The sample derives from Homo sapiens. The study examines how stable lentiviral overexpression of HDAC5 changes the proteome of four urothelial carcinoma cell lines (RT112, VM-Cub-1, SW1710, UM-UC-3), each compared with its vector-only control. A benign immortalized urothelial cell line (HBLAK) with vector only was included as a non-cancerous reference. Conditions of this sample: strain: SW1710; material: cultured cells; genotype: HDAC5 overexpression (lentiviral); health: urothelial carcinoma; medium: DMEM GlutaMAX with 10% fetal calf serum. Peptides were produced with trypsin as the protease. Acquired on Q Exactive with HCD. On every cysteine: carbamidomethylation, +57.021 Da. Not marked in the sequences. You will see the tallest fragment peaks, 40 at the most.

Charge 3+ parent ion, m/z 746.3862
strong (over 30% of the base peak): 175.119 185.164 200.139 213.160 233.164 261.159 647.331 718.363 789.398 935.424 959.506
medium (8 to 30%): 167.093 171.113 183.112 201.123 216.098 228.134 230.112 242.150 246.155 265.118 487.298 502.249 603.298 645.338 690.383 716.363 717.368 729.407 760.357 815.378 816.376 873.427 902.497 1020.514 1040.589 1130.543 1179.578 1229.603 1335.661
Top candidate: none found